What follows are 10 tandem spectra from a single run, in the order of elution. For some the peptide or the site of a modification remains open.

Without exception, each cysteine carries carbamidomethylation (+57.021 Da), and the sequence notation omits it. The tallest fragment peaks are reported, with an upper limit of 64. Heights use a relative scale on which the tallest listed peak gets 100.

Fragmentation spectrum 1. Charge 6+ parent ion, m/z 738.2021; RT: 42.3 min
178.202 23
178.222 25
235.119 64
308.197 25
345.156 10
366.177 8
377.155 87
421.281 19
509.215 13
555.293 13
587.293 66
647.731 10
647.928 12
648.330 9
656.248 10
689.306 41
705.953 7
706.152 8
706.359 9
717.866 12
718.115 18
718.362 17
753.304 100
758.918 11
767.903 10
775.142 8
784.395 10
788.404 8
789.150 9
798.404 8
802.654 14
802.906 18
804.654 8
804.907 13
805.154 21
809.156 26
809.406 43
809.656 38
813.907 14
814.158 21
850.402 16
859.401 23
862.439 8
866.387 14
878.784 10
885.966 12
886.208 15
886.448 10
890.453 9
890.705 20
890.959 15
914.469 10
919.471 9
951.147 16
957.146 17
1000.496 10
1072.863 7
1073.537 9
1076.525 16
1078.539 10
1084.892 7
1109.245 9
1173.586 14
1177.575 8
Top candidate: HPHEPHEHGRPPPPDKRDHLHGPPLPQGTPPLLPM[+15.9949]SCSR
Match probability: 60%
Competing matches: anything else - 40%
Observed mass: 4423.169 Da
Peak labels:
ion	m/z
y6	753.304
y6++	377.155
y10++	587.293
b2	235.119
y6-CH4SO	689.306
int PPL	308.197
b15++	859.401
int PPLL	421.281
b15-H2O++	850.402
y9	1076.525
y10	1173.586
y7	866.387
y10-CH4SO++	555.293
y4	509.215
y5	656.248
y6-CH4SO++	345.156
int DHL	366.177

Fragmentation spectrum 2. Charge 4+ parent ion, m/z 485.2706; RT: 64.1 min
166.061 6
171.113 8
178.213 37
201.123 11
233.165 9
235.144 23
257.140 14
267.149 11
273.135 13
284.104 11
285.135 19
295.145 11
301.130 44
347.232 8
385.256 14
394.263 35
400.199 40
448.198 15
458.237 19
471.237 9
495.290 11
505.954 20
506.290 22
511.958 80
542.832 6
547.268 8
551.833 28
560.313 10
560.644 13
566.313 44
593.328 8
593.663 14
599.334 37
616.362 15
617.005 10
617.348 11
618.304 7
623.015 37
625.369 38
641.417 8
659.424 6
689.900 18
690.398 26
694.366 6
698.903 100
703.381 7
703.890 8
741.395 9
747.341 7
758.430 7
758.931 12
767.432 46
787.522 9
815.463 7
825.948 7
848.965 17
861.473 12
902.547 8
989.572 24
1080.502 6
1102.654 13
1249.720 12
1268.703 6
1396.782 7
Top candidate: AAVYHFFISDGVRKSLK
Match probability: 99%
Competing matches: none
Molecular formula: C91H140N24O23; Precursor error: +0.5 ppm; Observed mass: 1937.053 Da; Order taken from the database: G11-K14, S15-K17
Peak labels:
ion	m/z
y12++	698.903
y13+++	511.958
y13++	767.432
y14+++	566.313
int YH	301.130
int VYH	400.199
y11++	625.369
y16+++	623.015
y15+++	599.334
y7++	394.263
y10++	551.833
y12-NH3++	690.398
y9	989.572
int HF	285.135
y12-H2O++	689.900
y14++	848.965
int YHF	448.198
y11-H2O++	616.362
int HF-CO	257.140
y7-H2O++	385.256
y10	1102.654
int YH-CO	273.135
y13-H2O++ M+1	758.931
y11	1249.720
y9++	495.290
int IS	201.123
int FF	295.145
int FF-CO	267.149
y7	787.522
int AVYH	471.237
int VYHF	547.268
y3	347.232
y8	902.547
int AV	171.113
y13-H2O++	758.430
y12	1396.782
y10-H2O++	542.832

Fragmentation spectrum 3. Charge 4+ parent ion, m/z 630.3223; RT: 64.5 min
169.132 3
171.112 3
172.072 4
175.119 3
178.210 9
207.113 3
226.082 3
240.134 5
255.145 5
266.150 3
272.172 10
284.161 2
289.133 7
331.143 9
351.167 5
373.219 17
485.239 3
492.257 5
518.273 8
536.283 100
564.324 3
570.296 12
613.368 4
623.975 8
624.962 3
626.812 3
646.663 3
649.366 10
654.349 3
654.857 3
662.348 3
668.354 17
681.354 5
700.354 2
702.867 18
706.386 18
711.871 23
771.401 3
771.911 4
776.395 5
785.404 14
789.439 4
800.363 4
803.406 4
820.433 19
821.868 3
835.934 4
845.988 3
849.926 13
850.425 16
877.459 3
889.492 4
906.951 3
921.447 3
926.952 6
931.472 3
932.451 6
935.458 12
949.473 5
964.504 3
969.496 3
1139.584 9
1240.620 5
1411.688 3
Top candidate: AVCKPVRCPAPVSFENGIYTPR
Match probability: 99%
Competing matches: none
Molecular formula: C111H176N32O31S2; Precursor error: -0.8 ppm; From protein: Complement C2 (EGK_14737, A0A8J8XKY4); Protein's organism: Macaca mulatta; Observed mass: 2517.260 Da; Order taken from the database: A1-V2, K4-A10, P11-V12
Peak labels:
ion	m/z
y4	536.283
b13++	711.871
y7	820.433
b13-H2O++	702.867
y6	706.386
b12++	668.354
y3	373.219
b15++ M+1	850.425
b14++	785.404
b15++	849.926
b17++	935.458
b10++	570.296
y2	272.172
y5	649.366
b10	1139.584
b3	331.143
y4-H2O	518.273
b17+++	623.975
int CK	289.133
b17-NH3++	926.952
y2-NH3	255.145
b14-H2O++	776.395
int PVRCPA	681.354
y8	949.473
y7-NH3	803.406
int NG	172.072
b2	171.112
int PAP	266.150
b16++	906.951
y1	175.119
int PVS	284.161

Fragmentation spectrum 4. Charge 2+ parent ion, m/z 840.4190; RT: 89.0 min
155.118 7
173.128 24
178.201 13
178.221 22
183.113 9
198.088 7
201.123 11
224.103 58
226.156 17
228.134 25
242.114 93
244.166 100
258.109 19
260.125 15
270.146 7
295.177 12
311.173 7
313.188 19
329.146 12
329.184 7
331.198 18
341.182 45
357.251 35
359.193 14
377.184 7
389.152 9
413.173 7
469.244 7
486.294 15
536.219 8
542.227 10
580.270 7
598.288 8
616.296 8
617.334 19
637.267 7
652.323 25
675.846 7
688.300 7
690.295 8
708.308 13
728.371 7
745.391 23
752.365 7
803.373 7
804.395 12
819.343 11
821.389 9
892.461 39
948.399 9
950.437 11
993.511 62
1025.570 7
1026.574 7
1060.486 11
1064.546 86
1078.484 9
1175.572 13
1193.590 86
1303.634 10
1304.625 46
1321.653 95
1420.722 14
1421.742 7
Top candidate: ASTVQEATFQMELPK
Match probability: 99%
Competing matches: none
Molecular formula: C73H118N18O25S; Precursor error: -0.1 ppm; Observed mass: 1678.823 Da; Order taken from the database: A1-T3, P14-K15
Peak labels:
ion	m/z
y2	244.166
y11	1321.653
b3-H2O	242.114
y10	1193.590
y9	1064.546
y8	993.511
y11-NH3	1304.625
b4-H2O	341.182
y7	892.461
y3	357.251
int VQ	228.134
y11-H2O++	652.323
int TV-CO	173.128
y6	745.391
y5	617.334
int QE	258.109
a4	331.198
y2-H2O	226.156
b3	260.125
y4	486.294
y12	1420.722
b4	359.193
y10-H2O	1175.572
int QEA	329.146
int TV	201.123
y11-H2O	1303.634
int QME	389.152
int TV-H2O	183.113
b6	616.296
int FQME	536.219
b6-H2O	598.288
b5-H2O	469.244
y6-NH3	728.371
int TVQ-H2O	311.173
int TVQ	329.184
int TFQ	377.184

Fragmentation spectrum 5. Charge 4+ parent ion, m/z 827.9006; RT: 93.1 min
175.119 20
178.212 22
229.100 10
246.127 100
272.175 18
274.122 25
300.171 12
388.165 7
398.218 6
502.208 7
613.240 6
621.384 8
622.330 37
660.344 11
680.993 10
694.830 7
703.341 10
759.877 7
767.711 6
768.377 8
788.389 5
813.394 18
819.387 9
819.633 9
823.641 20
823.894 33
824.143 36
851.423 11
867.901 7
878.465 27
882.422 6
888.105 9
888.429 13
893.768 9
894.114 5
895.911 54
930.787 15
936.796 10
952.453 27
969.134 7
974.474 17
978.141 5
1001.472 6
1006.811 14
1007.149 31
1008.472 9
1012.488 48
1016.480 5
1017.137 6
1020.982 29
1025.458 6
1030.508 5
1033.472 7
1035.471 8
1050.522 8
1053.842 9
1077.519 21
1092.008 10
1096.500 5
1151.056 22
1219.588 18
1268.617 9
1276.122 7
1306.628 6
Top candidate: CLNNQQLHFLHIGSCQDGRQLEWGLER
Match probability: 99%
Competing matches: none
Molecular formula: C141H218N46O43S2; Precursor error: +0.2 ppm; Observed mass: 3307.573 Da; Order taken from the database: C1-L2, C15-D17, G18-E22, W23-E26
Peak labels:
ion	m/z
a2	246.127
y15++	895.911
y25+++	1012.488
y10++	622.330
y13++	823.894
y17++	1020.982
y16++	952.453
b2	274.122
y19++	1151.056
y18++	1077.519
y1	175.119
prec-NH3++++	823.641
y20+++	813.394
y20++	1219.588
y24+++	974.474
y5	660.344
b11++	703.341
y17+++	680.993
b8	1008.472
b10	1268.617
y22+++	893.768
b17++	1033.472
b12++	759.877
b4	502.208
y21++	1276.122
b11-NH3++	694.830
b3	388.165
int LHF	398.218
y19+++	767.711
b5-NH3	613.240
b13++	788.389

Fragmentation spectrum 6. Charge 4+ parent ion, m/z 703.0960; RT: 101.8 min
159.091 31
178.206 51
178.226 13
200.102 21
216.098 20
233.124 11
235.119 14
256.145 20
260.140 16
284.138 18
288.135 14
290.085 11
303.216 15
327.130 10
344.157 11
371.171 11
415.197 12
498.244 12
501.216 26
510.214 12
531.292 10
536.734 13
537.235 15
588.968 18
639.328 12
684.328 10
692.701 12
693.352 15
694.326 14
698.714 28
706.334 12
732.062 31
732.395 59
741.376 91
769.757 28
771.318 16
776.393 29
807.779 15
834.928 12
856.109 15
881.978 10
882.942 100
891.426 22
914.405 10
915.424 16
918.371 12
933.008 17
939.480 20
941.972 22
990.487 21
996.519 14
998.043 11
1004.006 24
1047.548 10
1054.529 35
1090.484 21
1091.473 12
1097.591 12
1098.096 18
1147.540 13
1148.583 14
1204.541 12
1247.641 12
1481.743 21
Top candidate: SGAQATWTELPWPHEKVDGALCVEK
Match probability: 99%
Competing matches: none
Molecular formula: C125H189N33O39S; Precursor error: +0.3 ppm; Observed mass: 2808.355 Da; Order taken from the database: S1-A3, T6-W7, P11-W12, P13-H14, E15-K16, G19-K25
Peak labels:
ion	m/z
y15++	882.942
y13++	741.376
y18++	1054.529
W immonium	159.091
y7	776.393
y17++	1004.006
y8	891.426
y13	1481.743
y9	990.487
b3	216.098
y16++	939.480
y15+++	588.968
y11	1247.641
b5	415.197
b4	344.157
y12-NH3++	684.328
b4-NH3	327.130
b9-H2O	914.405

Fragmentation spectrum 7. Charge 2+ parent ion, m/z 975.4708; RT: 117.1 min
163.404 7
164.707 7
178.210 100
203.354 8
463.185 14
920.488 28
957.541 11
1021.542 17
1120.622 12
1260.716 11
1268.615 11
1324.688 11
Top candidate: M[+15.9949]SLDYGFVTPLTSM[+15.9949]SIR
Match probability: 90%
Competing matches: none
Molecular formula: C85H136N20O28S2; Precursor error: -0.2 ppm; Observed mass: 1948.927 Da; Order taken from the database: M1-D4, G6-F7, P10-R17
Peak labels:
ion	m/z
y8	920.488
y9	1021.542
b4	463.185
y10	1120.622
y12	1324.688
y9-CH4SO	957.541

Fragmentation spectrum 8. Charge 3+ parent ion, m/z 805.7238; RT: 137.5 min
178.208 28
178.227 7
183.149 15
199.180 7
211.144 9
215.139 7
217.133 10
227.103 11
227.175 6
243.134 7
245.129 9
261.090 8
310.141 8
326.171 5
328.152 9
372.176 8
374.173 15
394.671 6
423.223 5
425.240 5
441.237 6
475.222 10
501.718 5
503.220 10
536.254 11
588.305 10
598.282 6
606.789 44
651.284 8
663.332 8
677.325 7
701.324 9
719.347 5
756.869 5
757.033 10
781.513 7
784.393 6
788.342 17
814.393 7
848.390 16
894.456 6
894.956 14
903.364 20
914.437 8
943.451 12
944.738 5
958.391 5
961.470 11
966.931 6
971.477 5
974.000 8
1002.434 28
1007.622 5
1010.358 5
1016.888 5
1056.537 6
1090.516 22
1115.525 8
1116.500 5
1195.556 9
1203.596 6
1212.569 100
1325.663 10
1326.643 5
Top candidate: FPETLMEIEIPIVDHDTCQK
Match probability: 95%
Competing matches: none
Molecular formula: C106H167N25O35S2; Precursor error: -0.1 ppm; From protein: Mannan-binding lectin serine protease 1 (MASP1, A0A5F8A9D1); Protein's organism: Macaca mulatta; Observed mass: 2414.150 Da; Order taken from the database: F1-P2, T17-K20
Peak labels:
ion	m/z
y10	1212.569
y10++	606.789
y8	1002.434
b9	1090.516
y7	903.364
y6	788.342
b7	848.390
int IP-CO	183.149
b3	374.173
b8-H2O	943.451
int PE	227.103
b8	961.470
y4	536.254
int MEIE	503.220
a2	217.133
b4	475.222
y11	1325.663
b5	588.305
y10-NH3	1195.556
int IP	211.144
b2	245.129
b6-H2O	701.324
int PET	328.152
y15++	914.437
int PET-H2O	310.141
y5	651.284
int ME	261.090
y9	1115.525
y11++	663.332
int EIE	372.176
int PIVDHD	677.325
int EI	243.134
int TL	215.139
int PETL	441.237
y13++	784.393
b10	1203.596
y10-NH3++	598.282
y6++	394.671
y8++	501.718
b6	719.347
int PIVD	425.240

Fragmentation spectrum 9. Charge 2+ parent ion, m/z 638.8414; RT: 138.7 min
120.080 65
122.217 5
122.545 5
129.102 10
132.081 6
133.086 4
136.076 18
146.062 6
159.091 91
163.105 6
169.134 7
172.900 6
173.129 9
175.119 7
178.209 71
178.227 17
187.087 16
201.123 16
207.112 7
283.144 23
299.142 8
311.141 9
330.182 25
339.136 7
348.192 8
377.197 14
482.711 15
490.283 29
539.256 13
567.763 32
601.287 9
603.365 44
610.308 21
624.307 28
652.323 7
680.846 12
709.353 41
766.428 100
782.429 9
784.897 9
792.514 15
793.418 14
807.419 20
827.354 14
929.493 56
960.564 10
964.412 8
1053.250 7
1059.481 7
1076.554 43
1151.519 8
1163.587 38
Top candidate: LSFYYLIMAR
Match probability: 99%
Competing matches: none
Molecular formula: C62H93N13O14S; Precursor error: -0.2 ppm; Observed mass: 1275.668 Da; Order taken from the database: M8-A9
Peak labels:
ion	m/z
y6	766.428
F immonium	120.080
y7	929.493
y5	603.365
y8	1076.554
y9	1163.587
y4	490.283
b3-H2O	330.182
int FY-CO	283.144
Y immonium	136.076
b2	201.123
y3	377.197
int FY	311.141
a2	173.129
b3	348.192
y1	175.119

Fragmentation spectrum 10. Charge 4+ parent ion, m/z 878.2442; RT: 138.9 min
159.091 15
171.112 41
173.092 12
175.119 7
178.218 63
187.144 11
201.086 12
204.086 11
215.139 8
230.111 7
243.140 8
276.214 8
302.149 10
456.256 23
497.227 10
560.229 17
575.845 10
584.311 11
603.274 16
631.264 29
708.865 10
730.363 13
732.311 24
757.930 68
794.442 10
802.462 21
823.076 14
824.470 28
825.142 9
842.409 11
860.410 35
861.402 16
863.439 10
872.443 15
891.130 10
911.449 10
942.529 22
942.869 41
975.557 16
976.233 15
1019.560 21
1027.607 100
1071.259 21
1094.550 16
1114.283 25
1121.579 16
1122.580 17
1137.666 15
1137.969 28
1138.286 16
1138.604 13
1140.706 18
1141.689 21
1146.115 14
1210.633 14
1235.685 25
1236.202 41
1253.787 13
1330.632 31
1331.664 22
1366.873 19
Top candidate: VAEGTQVLELPFKGDDITMVLILPKPEKSLTK
Match probability: 90%
Competing matches: none
Molecular formula: C160H269N37O48S; Precursor error: +0.3 ppm; Observed mass: 3508.948 Da; Order taken from the database: V1-A2, E3-Q6, L8-L10, P11-V20, P24-K25, P26-K32
Peak labels:
ion	m/z
y9	1027.607
b2	171.112
y25+++ M+1	942.869
y22++	1235.685
y25+++	942.529
y7	802.462
y12	1366.873
y10	1140.706
y26+++	975.557
y11	1253.787

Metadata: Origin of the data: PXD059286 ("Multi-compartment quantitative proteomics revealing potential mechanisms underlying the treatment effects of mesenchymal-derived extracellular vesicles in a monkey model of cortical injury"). The sample was taken from Macaca mulatta. High Select depletion of abundant plasma proteins, detergent-cocktail extraction, precipitation and on-pellet trypsin digestion (SEPOD); nano-LC on 65 cm CSH C18 column, 180 min gradient, Orbitrap Fusion Lumos DDA, 240k MS1, HCD MS2 in Orbitrap. Experimental condition: material: depleted plasma; health: cortical injury of primary motor cortex; time: 14 days after injury (before second infusion). Protease: trypsin. Fragmentation: HCD; instrument: Orbitrap Fusion Lumos.